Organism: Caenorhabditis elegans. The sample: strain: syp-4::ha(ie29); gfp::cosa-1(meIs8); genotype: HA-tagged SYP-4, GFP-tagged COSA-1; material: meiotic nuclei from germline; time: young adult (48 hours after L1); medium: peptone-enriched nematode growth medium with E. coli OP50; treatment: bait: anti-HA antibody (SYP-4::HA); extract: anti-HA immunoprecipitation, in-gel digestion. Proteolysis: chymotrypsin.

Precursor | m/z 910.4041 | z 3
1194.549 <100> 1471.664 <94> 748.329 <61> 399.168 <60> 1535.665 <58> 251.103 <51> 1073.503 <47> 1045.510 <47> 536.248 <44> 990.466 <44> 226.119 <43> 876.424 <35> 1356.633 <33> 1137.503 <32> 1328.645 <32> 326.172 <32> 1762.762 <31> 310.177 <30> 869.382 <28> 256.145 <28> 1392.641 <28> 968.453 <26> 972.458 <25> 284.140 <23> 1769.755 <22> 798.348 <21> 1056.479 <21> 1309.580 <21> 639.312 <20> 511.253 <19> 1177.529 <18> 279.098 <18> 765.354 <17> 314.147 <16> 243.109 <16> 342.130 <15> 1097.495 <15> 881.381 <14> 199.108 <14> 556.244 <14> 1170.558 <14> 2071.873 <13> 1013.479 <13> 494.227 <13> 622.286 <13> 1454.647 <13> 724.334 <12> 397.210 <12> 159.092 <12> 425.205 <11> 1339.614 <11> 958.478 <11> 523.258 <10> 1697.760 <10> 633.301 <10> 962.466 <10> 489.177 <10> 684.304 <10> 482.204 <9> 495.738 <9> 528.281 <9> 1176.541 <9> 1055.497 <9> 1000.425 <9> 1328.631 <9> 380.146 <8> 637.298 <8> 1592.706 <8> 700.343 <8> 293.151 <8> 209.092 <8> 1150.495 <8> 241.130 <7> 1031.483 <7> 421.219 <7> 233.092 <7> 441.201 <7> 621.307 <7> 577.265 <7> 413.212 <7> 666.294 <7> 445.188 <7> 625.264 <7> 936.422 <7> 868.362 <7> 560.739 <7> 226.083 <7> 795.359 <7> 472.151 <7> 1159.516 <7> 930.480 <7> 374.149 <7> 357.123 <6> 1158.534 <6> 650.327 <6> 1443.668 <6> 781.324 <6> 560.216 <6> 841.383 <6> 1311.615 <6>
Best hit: DYTRPDKNM[Oxidation]PWDPEVANQMDKY
Estimated probability: 99%
Modified residues: oxidation on M9; Molecular formula: C118H173N31O40S2; Theoretical neutral mass: 2728.1898 Da; Explained intensity: 70%; Cleavages seen: 18 of 21; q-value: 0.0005; Protein: Large ribosomal subunit protein mL50 (mrpl-50, Q22623); Protein positions: 247-268; Organism: Caenorhabditis elegans; Precursor neutral mass: 2728.190 Da; Order not shown by the fragments: D1-Y2, P10-W11, K21-Y22
Labelled peaks: 159.092 is immonium W; 243.109 is internal NQ; 251.103 is a2; 256.145 is internal PW-CO; 279.098 is b2; 284.140 is internal PW; 293.151 is y2-NH3; 310.177 is y2; 314.147 is internal ANQ; 326.172 is internal PEV; 342.130 is internal DPE; 374.149 is internal NQM; 380.146 is b3; 397.210 is internal PEVA; 399.168 is internal PWD; 413.212 is internal VANQ; 421.219 is internal YTR; 425.205 is y3; 441.201 is internal DPEV; 445.188 is internal ANQM; 489.177 is internal NQMD; 495.738 is b8²⁺; 511.253 is internal PEVAN; 536.248 is b4; 556.244 is y4; 560.739 is b9-NH3²⁺; 625.264 is internal PWDPE; 633.301 is b5; 639.312 is internal PEVANQ; 666.294 is y5-H2O; 684.304 is y5; 724.334 is internal PWDPEV; 748.329 is b6; 781.324 is y6-NH3; 798.348 is y6; 869.382 is y7; 876.424 is b7; 881.381 is b14²⁺; 962.466 is a8; 968.453 is y8; 972.458 is b8-H2O; 990.466 is b8; 1073.503 is b9-CH4SO; 1097.495 is y9; 1137.503 is b9; 1170.558 is b10-CH4SO; 1176.541 is y10-H2O; 1177.529 is y10-NH3; 1194.549 is y10; 1309.580 is y11; 1356.633 is b11-CH4SO; 1471.664 is b12-CH4SO; 1535.665 is b12; 1592.706 is y13; 1697.760 is b14-CH4SO